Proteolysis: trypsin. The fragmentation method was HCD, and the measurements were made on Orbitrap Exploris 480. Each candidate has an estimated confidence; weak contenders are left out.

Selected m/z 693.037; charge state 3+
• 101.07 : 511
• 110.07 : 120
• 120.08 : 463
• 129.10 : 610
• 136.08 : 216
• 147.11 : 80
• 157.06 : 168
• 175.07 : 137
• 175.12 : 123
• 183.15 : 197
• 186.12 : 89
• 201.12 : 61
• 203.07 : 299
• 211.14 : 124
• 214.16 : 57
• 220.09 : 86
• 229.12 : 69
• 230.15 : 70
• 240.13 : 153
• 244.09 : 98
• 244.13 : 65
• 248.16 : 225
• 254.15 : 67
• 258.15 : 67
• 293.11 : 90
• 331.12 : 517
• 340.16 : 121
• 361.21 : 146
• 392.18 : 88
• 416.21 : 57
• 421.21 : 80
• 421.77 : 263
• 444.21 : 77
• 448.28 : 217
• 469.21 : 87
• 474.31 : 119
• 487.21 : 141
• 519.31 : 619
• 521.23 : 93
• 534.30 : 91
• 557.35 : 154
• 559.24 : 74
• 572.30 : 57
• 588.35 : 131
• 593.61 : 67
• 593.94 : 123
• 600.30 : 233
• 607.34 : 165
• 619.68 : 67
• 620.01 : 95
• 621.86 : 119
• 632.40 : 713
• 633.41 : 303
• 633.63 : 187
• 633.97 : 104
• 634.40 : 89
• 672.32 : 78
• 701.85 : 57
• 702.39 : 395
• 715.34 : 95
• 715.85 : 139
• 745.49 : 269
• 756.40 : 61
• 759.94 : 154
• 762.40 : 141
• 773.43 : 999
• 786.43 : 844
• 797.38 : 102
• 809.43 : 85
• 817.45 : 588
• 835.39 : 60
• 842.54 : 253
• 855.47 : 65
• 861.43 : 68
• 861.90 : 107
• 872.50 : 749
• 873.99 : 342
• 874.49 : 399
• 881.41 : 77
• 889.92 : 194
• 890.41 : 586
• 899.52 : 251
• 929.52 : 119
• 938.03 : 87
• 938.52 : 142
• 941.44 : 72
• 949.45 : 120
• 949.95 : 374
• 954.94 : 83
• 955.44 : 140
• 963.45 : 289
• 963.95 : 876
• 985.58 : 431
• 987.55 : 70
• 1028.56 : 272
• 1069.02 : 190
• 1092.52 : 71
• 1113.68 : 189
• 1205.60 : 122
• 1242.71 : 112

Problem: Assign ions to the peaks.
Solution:
175.12 y(1) +R
361.21 y(3) +SV
474.31 y(4) +L
588.35 y(5) +N
702.39 y(6) +N
773.43 y(7) +A
872.50 y(8) +V
985.58 y(9) +I
1113.68 y(10) +K
557.35 y(10)++
1242.71 y(11) +E
621.86 y(11)++
759.94 y(13)++ +LY
817.45 y(14)++ +D
873.99 y(15)++ +I
938.03 y(16)++ +Q
203.07 b(2) +SD
331.12 b(3) +Q
444.21 b(4) +I
559.24 b(5) +D
672.32 b(6) +L
835.39 b(7) +Y
1092.52 b(9) +EK
1205.60 b(10) +I
756.40 y(7)-NH3
855.47 y(8)-NH3
929.52 y(16)-NH3++
175.07 a(2)
416.21 a(4)
392.18 int DLY
421.21 int YEK
521.23 int DLYE
534.30 int LYEK
101.07 imm. Q
136.08 imm. Y
874.49 y(15)++ M+1
938.52 y(16)++ M+1

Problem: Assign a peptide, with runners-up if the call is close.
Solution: SDQIDLYEKIVANNLSVR (near certain)
Apparently also in the isolation window: DKTKQDWINYHYEGFPLIASLTK/4 at m/z 692.61, with y(1) 147.11, b(2) 244.13, y(2) 248.16, y(4) 448.28, y(5) 519.31, y(6) 632.40, y(8) 842.54